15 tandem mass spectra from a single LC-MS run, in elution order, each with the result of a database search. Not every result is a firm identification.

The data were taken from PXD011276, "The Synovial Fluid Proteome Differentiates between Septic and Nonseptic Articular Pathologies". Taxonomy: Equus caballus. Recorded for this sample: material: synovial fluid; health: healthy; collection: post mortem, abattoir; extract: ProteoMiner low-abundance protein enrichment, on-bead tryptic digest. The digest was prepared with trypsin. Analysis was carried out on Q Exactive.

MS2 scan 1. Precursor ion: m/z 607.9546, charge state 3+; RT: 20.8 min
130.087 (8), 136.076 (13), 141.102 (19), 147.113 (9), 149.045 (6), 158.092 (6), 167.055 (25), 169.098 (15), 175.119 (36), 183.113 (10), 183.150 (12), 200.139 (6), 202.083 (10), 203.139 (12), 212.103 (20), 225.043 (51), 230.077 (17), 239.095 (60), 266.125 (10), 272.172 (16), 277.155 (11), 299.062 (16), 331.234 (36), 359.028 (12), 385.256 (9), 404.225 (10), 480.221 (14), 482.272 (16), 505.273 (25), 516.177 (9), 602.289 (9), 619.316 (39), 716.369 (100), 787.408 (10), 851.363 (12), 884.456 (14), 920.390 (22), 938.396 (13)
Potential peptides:
1. [Carbamidomethyl]-DGLHQQDSPAPNTGTAR (prob. 0.70)
Peak identities: 141.102 = PA-CO internal | 158.092 = y1-NH3 | 169.098 = PA internal | 175.119 = y1 | 202.083 = a2 | 212.103 = PN internal | 230.077 = b2 | 266.125 = HQ internal | 404.225 = y4 | 480.221 = b4 | 505.273 = y5 | 619.316 = y6 | 716.369 = y7 | 787.408 = y8 | 851.363 = b7 | 884.456 = y9 | 920.390 = b8-H2O | 938.396 = b8

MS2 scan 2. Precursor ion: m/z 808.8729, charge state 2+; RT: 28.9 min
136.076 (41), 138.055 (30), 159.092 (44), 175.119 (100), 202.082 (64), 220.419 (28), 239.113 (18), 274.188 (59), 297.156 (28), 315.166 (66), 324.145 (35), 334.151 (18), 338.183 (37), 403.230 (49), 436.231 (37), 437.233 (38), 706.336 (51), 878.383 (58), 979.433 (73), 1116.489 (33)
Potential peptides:
1. NSLWHTGDTSDQ[Deamidated]VR (prob. 0.98)
Peak identities: 159.092 = imm. W | 175.119 = y1 | 202.082 = b2 | 239.113 = HT internal | 274.188 = y2 | 297.156 = b3-H2O | 315.166 = b3 | 324.145 = WH internal | 403.230 = y3 | 437.233 = LWH internal | 706.336 = y6 | 878.383 = y8 | 979.433 = y9 | 1116.489 = y10

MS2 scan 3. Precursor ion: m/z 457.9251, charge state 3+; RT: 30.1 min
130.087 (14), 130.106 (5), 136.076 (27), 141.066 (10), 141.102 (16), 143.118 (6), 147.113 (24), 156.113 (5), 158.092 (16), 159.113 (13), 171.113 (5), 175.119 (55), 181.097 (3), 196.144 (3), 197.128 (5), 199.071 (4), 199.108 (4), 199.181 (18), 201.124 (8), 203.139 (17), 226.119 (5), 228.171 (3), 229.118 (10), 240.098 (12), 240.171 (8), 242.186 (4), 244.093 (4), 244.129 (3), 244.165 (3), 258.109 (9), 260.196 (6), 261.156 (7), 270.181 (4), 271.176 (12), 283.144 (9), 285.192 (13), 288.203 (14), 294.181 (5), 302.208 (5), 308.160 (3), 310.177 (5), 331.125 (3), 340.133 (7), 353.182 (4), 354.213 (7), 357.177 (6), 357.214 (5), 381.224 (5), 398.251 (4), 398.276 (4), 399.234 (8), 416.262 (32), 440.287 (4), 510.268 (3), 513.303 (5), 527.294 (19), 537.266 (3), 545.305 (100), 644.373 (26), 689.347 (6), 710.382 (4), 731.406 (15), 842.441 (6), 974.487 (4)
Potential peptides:
1. [Carbamidomethyl]-VKIDQSVEQLR (prob. 0.70)
Peak identities: 158.092 = y1-NH3 | 175.119 = y1 | 201.124 = ID-CO internal | 229.118 = ID internal | 240.098 = EQ-H2O internal | 242.186 = KI internal | 244.093 = DQ internal | 258.109 = EQ internal | 271.176 = y2-NH3 | 285.192 = b2 | 288.203 = y2 | 331.125 = DQS internal | 357.177 = IDQ internal | 357.214 = KID internal | 398.251 = y3-H2O | 398.276 = b3 | 399.234 = y3-NH3 | 416.262 = y3 | 513.303 = b4 | 527.294 = y4-H2O | 545.305 = y4 | 644.373 = y5 | 710.382 = b6-H2O | 731.406 = y6 | 842.441 = y7-NH3 | 974.487 = y8

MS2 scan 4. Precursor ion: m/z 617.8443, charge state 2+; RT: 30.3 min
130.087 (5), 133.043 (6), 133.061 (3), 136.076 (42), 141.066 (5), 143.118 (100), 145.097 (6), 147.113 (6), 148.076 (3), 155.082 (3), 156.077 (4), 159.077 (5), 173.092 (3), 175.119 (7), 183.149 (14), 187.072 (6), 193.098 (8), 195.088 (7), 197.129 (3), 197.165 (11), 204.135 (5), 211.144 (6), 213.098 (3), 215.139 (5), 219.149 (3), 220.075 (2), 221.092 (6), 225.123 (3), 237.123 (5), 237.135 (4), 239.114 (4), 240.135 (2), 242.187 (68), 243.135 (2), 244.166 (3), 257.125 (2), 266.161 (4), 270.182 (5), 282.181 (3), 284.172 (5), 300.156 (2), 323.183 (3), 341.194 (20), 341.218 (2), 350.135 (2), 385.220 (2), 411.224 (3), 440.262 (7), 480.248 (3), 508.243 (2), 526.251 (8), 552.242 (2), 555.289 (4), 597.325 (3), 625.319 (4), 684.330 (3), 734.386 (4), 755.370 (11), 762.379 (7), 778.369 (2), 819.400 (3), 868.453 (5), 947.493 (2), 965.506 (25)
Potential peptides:
1. PLAEDVHGKLR (prob. 0.85)
Peak identities: 175.119 = y1 | 183.149 = a2 | 211.144 = b2 | 282.181 = b3 | 411.224 = b4 | 508.243 = b5-H2O | 526.251 = b5 | 597.325 = a6 | 625.319 = b6 | 734.386 = a7 | 762.379 = b7 | 819.400 = b8 | 947.493 = b9

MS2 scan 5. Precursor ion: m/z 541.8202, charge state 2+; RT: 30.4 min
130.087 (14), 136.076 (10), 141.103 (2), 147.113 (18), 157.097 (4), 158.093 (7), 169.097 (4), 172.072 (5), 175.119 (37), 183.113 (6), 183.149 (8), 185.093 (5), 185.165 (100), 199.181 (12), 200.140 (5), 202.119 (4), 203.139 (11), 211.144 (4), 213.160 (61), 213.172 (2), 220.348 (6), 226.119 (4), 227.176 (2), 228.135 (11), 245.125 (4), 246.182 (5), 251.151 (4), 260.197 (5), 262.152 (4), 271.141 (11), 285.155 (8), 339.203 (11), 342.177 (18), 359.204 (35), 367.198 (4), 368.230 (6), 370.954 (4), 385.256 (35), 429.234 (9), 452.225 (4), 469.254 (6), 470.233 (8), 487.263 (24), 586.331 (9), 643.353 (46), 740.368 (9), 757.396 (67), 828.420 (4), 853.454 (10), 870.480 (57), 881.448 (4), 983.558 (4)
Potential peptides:
1. VLLNGVQPSR (prob. 0.99)
Peak identities: 157.097 = GV internal | 158.093 = y1-NH3 | 172.072 = NG internal | 175.119 = y1 | 185.093 = PS internal | 185.165 = a2 | 199.181 = LL-CO internal | 200.140 = LN-CO internal | 213.160 = b2 | 226.119 = QP internal | 227.176 = LL internal | 228.135 = LN internal | 245.125 = y2-NH3 | 262.152 = y2 | 271.141 = NGV internal | 285.155 = y5-NH3^2 | 342.177 = y3-NH3 | 359.204 = y3 | 469.254 = y4-H2O | 470.233 = y4-NH3 | 487.263 = y4 | 586.331 = y5 | 643.353 = y6 | 740.368 = y7-NH3 | 757.396 = y7 | 853.454 = y8-NH3 | 870.480 = y8 | 983.558 = y9

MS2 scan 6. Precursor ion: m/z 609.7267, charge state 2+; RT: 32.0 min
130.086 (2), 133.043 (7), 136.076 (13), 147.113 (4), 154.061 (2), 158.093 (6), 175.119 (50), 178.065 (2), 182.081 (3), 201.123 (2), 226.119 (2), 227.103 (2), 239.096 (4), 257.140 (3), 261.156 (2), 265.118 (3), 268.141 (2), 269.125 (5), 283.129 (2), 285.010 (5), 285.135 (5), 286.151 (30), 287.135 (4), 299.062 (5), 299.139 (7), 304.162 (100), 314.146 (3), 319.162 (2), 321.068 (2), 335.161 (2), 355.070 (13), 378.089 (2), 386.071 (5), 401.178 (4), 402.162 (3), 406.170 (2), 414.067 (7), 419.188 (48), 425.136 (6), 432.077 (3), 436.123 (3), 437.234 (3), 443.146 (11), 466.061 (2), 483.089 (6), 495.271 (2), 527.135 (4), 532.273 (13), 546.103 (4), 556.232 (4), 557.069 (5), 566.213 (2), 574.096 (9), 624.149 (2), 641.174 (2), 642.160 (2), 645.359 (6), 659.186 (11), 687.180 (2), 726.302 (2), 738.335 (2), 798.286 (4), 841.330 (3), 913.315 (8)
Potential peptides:
1. DNC[Carbamidomethyl]C[Carbamidomethyl]ILDER with an aluminium ion in place of three protons (+23.958 Da); the site is not settled (prob. 0.90)
Peak identities: 133.043 = imm. C(cam) | 158.093 = y1-NH3 | 175.119 = y1 | 286.151 = y2-H2O | 287.135 = y2-NH3 | 304.162 = y2 | 321.068 = C[Carbamidomethyl]C[Carbamidomethyl] internal | 386.071 = a3 | 401.178 = y3-H2O | 402.162 = y3-NH3 | 414.067 = b3 | 419.188 = y3 | 532.273 = y4 | 546.103 = a4 | 557.069 = b4-NH3 | 574.096 = b4 | 645.359 = y5 | 659.186 = a5 | 687.180 = b5

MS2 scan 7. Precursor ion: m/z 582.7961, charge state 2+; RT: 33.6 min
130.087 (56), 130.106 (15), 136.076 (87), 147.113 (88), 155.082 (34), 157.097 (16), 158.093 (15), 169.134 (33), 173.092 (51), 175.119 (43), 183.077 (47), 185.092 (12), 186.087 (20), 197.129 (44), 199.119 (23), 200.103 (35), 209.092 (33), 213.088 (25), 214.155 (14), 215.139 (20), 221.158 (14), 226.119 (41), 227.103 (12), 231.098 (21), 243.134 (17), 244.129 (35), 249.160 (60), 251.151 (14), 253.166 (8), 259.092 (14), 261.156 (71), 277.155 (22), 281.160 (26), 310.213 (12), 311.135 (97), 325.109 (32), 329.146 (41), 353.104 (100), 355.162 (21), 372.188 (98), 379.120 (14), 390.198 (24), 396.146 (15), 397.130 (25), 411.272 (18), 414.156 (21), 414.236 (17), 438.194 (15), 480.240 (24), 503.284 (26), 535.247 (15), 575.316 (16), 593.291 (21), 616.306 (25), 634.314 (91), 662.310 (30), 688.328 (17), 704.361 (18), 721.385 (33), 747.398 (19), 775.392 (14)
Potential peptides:
1. EAQLPVIENK with an aluminium ion in place of three protons (+23.958 Da) (unlocalised) (prob. 0.90)
Peak identities: 130.087 = y1-NH3 | 147.113 = y1 | 244.129 = y2-NH3 | 261.156 = y2 | 310.213 = LPV internal | 325.109 = a3 | 353.104 = b3 | 372.188 = y3-H2O | 390.198 = y3 | 503.284 = y4 | 634.314 = a6 | 662.310 = b6 | 747.398 = a7 | 775.392 = b7

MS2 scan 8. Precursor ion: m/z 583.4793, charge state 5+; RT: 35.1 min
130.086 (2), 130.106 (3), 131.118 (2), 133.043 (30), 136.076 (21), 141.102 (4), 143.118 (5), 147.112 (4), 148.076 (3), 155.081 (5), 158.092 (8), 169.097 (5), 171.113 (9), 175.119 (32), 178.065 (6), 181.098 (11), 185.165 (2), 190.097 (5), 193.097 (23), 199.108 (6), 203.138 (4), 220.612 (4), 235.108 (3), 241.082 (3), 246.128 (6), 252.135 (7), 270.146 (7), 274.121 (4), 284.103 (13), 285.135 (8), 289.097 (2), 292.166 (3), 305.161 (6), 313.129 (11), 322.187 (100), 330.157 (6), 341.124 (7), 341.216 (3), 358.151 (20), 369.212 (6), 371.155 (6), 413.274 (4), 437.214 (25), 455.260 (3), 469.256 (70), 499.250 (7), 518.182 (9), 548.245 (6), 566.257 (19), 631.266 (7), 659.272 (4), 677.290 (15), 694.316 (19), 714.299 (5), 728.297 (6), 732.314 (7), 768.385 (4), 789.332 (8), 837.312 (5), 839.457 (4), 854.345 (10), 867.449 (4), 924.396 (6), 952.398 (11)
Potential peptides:
1. [Carbamidomethyl]-YHC[Carbamidomethyl]LTGYKPASDKPTAVIC[Carbamidomethyl]QEDFR (prob. 0.70)
2. YH[Carbamidomethyl]C[Carbamidomethyl]LTGYKPASDKPTAVIC[Carbamidomethyl]QEDFR (prob. 0.05)
These differ only in where the modification sits.
Peak identities for the first candidate: 133.043 = imm. C(cam) | 136.076 = imm. Y | 141.102 = PA-CO internal | 143.118 = AV-CO internal | 158.092 = y1-NH3 | 169.097 = PA internal | 171.113 = AV internal | 175.119 = y1 | 181.098 = PT-H2O internal | 193.097 = a1 | 199.108 = PT internal | 246.128 = C[Carbamidomethyl]L-CO internal | 252.135 = PTA-H2O internal | 270.146 = PTA internal | 274.121 = C[Carbamidomethyl]L internal | 289.097 = C[Carbamidomethyl]Q internal | 292.166 = YK internal | 305.161 = y2-NH3 | 322.187 = y2 | 330.157 = a2 | 358.151 = b2 | 369.212 = PTAV internal | 371.155 = PASD internal | 437.214 = y3 | 499.250 = PASDK internal | 518.182 = b3 | 548.245 = y4-H2O | 566.257 = y4 | 631.266 = b4 | 677.290 = y5-NH3 | 694.316 = y5 | 714.299 = b5-H2O | 732.314 = b5 | 789.332 = b6 | 837.312 = y6-NH3 | 854.345 = y6 | 952.398 = b7

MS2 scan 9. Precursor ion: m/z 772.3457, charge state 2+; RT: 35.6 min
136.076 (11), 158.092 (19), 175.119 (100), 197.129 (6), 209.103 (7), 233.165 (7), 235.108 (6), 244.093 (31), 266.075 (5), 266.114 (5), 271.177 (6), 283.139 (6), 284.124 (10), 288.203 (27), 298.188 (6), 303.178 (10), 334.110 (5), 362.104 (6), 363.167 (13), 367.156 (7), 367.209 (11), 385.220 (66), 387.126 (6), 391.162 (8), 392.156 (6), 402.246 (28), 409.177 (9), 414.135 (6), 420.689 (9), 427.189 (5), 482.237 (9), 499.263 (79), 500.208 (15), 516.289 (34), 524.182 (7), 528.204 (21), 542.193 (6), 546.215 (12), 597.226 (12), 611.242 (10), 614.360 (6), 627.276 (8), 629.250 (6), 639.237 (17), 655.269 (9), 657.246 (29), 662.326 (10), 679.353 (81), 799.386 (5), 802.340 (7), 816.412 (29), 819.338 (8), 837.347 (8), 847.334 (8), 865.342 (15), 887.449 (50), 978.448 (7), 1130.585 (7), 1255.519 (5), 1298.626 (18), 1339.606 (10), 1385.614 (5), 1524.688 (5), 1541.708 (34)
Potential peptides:
1. AGDFLEAHYNNLR plus an aluminium ion in place of three protons (+23.958 Da), site not determined (prob. 0.90)
Peak identities: 136.076 = imm. Y | 158.092 = y1-NH3 | 175.119 = y1 | 209.103 = AH internal | 244.093 = b3 | 271.177 = y2-NH3 | 288.203 = y2 | 362.104 = E[Cation:Al]AH internal | 363.167 = a4 | 385.220 = y3-NH3 | 391.162 = b4 | 392.156 = YNN internal | 402.246 = y3 | 499.263 = y4-NH3 | 516.289 = y4 | 629.250 = a6 | 639.237 = b6-H2O | 657.246 = b6 | 662.326 = y5-NH3 | 679.353 = y5 | 799.386 = y6-NH3 | 816.412 = y6 | 837.347 = a8 | 847.334 = b8-H2O | 865.342 = b8 | 887.449 = y7

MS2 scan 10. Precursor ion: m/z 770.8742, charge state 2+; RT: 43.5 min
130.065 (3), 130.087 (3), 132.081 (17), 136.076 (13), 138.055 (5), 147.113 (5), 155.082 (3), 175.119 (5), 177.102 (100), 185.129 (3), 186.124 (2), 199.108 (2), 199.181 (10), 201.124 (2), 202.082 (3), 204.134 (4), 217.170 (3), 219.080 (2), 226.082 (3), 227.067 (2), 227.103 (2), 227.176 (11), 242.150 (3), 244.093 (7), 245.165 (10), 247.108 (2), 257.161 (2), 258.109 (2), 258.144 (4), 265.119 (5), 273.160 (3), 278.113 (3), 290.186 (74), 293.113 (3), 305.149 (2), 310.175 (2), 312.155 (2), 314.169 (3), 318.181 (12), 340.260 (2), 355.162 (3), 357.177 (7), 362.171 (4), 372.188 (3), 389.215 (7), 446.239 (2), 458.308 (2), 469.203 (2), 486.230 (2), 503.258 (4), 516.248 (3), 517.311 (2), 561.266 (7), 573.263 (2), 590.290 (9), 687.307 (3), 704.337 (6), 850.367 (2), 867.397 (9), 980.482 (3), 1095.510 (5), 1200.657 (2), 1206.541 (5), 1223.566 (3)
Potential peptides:
1. [Carbamidomethyl]-FLQDIYNSNNQK (prob. 0.75)
Peak identities: 130.087 = y1-NH3 | 136.076 = imm. Y | 147.113 = y1 | 177.102 = a1 | 202.082 = NS internal | 242.150 = LQ internal | 244.093 = QD internal | 257.161 = y2-H2O | 258.144 = y2-NH3 | 278.113 = YN internal | 290.186 = a2 | 318.181 = b2 | 357.177 = LQD internal | 372.188 = y3-NH3 | 389.215 = y3 | 446.239 = b3 | 486.230 = y4-NH3 | 503.258 = y4 | 561.266 = b4 | 573.263 = y5-NH3 | 590.290 = y5 | 687.307 = y6-NH3 | 704.337 = y6 | 850.367 = y7-NH3 | 867.397 = y7 | 980.482 = y8 | 1095.510 = y9 | 1206.541 = y10-NH3 | 1223.566 = y10

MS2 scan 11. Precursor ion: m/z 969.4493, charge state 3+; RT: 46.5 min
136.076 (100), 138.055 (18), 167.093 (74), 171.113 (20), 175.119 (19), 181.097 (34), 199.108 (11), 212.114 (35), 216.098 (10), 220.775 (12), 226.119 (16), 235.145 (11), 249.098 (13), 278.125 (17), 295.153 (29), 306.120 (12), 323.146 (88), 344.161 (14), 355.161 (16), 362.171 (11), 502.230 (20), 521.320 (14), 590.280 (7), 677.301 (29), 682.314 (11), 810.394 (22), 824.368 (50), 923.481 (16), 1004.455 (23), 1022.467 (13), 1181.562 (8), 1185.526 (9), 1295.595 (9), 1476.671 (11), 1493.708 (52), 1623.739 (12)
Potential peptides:
1. [Carbamidomethyl]-HQPQEFPTYVEPTNEEIC[Carbamidomethyl]EAFRK (prob. 0.55)
2. H[Carbamidomethyl]QPQEFPTYVEPTNEEIC[Carbamidomethyl]EAFRK (prob. 0.15)
These differ only in where the modification sits.
Peak identities for the first candidate: 136.076 = imm. Y | 167.093 = a1 | 171.113 = PT-CO internal | 181.097 = PT-H2O internal | 199.108 = PT internal | 216.098 = TN internal | 226.119 = QP internal | 295.153 = a2 | 306.120 = b2-NH3 | 323.146 = b2 | 344.161 = PTY-H2O internal | 355.161 = PQE internal | 362.171 = PTY internal | 502.230 = PQEF internal | 521.320 = y4 | 590.280 = PTYVE internal | 677.301 = b5 | 810.394 = y6 | 824.368 = b6 | 923.481 = y7 | 1004.455 = b8-H2O | 1022.467 = b8 | 1181.562 = y9 | 1185.526 = b9 | 1295.595 = y10 | 1476.671 = y12-NH3 | 1493.708 = y12

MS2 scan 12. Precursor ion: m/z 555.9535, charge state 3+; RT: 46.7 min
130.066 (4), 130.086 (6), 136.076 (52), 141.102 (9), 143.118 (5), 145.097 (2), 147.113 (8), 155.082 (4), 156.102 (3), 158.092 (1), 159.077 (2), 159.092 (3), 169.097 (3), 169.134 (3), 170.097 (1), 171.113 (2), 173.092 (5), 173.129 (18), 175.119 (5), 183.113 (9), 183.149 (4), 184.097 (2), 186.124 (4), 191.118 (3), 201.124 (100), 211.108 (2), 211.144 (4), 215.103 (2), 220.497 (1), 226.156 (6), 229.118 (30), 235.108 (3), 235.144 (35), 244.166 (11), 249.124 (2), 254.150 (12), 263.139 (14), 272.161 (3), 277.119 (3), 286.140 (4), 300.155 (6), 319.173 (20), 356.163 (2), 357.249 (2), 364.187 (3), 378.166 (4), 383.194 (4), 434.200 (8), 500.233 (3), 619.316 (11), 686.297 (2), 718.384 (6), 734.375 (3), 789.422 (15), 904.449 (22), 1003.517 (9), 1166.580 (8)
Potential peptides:
1. DLATVYVDAVK[Carbamidomethyl]DSGR (prob. 0.75)
Peak identities: 136.076 = imm. Y | 143.118 = AV-CO internal | 145.097 = AT-CO internal | 155.082 = AT-H2O internal | 158.092 = y1-NH3 | 171.113 = AV internal | 173.092 = AT internal | 175.119 = y1 | 201.124 = a2 | 211.108 = b2-H2O | 215.103 = VD internal | 229.118 = b2 | 235.144 = VY-CO internal | 263.139 = VY internal | 272.161 = a3 | 286.140 = VDA internal | 300.155 = b3 | 319.173 = y3 | 364.187 = TVY internal | 378.166 = YVD internal | 383.194 = b4-H2O | 434.200 = y4 | 619.316 = y5 | 718.384 = y6 | 789.422 = y7 | 904.449 = y8 | 1003.517 = y9 | 1166.580 = y10

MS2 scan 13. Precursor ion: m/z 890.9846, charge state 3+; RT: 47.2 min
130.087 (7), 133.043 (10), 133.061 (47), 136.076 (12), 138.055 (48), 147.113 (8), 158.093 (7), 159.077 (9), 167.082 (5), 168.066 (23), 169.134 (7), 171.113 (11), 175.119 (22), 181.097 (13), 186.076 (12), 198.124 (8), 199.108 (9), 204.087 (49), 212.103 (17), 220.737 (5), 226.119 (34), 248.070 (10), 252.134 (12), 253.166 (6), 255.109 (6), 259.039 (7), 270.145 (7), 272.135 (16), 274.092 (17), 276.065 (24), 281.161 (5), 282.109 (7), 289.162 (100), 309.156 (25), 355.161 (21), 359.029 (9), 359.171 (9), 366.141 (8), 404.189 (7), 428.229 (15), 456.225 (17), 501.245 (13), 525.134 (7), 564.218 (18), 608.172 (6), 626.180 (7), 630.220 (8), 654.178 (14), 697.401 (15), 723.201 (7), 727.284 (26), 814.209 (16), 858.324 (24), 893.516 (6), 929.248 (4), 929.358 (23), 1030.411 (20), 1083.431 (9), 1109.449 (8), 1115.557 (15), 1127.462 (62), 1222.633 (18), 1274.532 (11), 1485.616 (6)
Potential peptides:
1. DC[Carbamidomethyl]PQEC[Carbamidomethyl]DC[Carbamidomethyl]PPNFPTAMYC[Carbamidomethyl]DNR, carrying an aluminium ion in place of three protons (+23.958 Da) at an undetermined site (prob. 0.90)
Peak identities: 133.043 = imm. C(cam) | 136.076 = imm. Y | 158.093 = y1-NH3 | 171.113 = PT-CO internal | 175.119 = y1 | 181.097 = PT-H2O internal | 198.124 = PQ-CO internal | 199.108 = PT internal | 212.103 = PN internal | 226.119 = PQ internal | 248.070 = a2 | 252.134 = PTA-H2O internal | 270.145 = PTA internal | 272.135 = y2-NH3 | 276.065 = b2 | 289.162 = y2 | 309.156 = PPN internal | 359.171 = PNF internal | 404.189 = y3 | 456.225 = PPNF internal | 564.218 = y4 | 626.180 = a5 | 654.178 = b5 | 727.284 = y5 | 814.209 = b6 | 858.324 = y6 | 929.358 = y7 | 1030.411 = y8 | 1109.449 = y9-H2O | 1127.462 = y9 | 1274.532 = y10 | 1485.616 = y12

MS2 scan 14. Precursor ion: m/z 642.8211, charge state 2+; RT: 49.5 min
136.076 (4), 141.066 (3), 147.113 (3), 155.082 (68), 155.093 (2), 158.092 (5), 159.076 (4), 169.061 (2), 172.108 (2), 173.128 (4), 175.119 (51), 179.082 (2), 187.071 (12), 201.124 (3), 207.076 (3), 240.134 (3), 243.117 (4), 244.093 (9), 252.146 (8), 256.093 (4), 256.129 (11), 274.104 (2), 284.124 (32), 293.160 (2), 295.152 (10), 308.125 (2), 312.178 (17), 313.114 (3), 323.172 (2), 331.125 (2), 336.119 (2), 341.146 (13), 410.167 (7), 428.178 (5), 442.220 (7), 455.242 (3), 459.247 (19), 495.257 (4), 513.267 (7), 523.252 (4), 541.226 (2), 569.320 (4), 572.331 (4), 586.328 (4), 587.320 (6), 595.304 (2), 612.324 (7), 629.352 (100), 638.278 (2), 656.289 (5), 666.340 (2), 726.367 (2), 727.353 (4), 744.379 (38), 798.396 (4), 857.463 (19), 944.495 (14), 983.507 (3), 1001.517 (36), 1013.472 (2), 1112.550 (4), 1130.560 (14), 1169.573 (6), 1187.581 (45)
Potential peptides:
1. PGEGSLDGLFHR (prob. 0.99)
Peak identities: 155.082 = b2 | 158.092 = y1-NH3 | 159.076 = GE-CO internal | 169.061 = GE-H2O internal | 173.128 = SL-CO internal | 175.119 = y1 | 187.071 = GE internal | 201.124 = SL internal | 244.093 = GEG internal | 256.093 = EGS-H2O internal | 256.129 = a3 | 274.104 = EGS internal | 284.124 = b3 | 295.152 = y2-NH3 | 312.178 = y2 | 331.125 = GEGS internal | 341.146 = b4 | 410.167 = b5-H2O | 428.178 = b5 | 442.220 = y3-NH3 | 455.242 = GLFH internal | 459.247 = y3 | 523.252 = b6-H2O | 572.331 = y4 | 612.324 = y5-NH3 | 629.352 = y5 | 638.278 = b7-H2O | 656.289 = b7 | 726.367 = y6-H2O | 727.353 = y6-NH3 | 744.379 = y6 | 857.463 = y7 | 944.495 = y8 | 983.507 = y9-H2O | 1001.517 = y9 | 1112.550 = y10-H2O | 1130.560 = y10 | 1169.573 = y11-H2O | 1187.581 = y11

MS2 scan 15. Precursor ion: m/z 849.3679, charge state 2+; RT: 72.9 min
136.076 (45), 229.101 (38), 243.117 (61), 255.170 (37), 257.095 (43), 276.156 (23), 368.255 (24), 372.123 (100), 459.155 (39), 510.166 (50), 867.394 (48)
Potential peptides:
1. C[Pyro-carbamidomethyl]LDSC[Carbamidomethyl]VISLEMMEK (prob. 0.40)
Peak identities: 229.101 = a2 | 257.095 = b2 | 276.156 = y2 | 372.123 = b3 | 459.155 = b4 | 867.394 = y7